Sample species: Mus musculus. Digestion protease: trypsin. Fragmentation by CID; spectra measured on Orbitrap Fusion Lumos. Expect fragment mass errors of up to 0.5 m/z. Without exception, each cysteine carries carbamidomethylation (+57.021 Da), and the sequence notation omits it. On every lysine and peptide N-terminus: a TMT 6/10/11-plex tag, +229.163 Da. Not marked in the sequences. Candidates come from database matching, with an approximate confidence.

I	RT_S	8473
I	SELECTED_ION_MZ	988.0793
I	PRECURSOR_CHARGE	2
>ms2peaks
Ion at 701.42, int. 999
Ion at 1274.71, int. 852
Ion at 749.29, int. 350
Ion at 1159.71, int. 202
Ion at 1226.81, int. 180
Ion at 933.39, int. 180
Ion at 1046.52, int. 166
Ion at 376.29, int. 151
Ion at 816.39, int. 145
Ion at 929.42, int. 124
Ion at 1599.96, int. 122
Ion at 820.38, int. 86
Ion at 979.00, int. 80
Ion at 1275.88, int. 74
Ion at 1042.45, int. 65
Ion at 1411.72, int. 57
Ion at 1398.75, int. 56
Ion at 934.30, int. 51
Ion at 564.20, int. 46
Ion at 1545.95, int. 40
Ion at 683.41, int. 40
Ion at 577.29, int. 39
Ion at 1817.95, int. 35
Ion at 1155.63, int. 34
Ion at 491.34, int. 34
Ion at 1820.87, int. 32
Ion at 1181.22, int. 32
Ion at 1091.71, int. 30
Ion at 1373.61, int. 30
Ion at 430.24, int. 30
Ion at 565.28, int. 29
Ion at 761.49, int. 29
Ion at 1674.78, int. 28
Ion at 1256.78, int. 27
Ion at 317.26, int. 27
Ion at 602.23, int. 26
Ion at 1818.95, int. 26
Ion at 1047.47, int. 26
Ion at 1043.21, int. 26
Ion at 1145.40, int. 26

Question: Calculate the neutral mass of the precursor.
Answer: Neutral mass: 1974.144 Da; formula: (m/z − 1.00728) × 2.

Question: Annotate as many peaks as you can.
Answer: 317.26 -> b1, 376.29 -> y1, 430.24 -> b2, 491.34 -> y2, 577.29 -> b3, 683.41 -> y4-H2O, 701.42 -> y4, 749.29 -> b5, 816.39 -> y5, 820.38 -> b6, 929.42 -> y6, 933.39 -> b7, 934.30 -> b7 13C, 979.00 -> p-H2O^2, 1042.45 -> y7, 1046.52 -> b8, 1047.47 -> b8 13C, 1155.63 -> y8, 1159.71 -> b9, 1226.81 -> y9, 1256.78 -> b10-H2O, 1274.71 -> b10, 1275.88 -> b10 13C, 1398.75 -> y11, 1545.95 -> y12, 1599.96 -> b13

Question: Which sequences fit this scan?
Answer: SIFGDALLIDPLDK (prob. 0.99)

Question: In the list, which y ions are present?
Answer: y1, y2, y4, y5, y6, y7, y8, y9, y11 and y12.

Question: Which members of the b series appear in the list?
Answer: b1, b2, b3, b5, b6, b7, b8, b9, b10 and b13.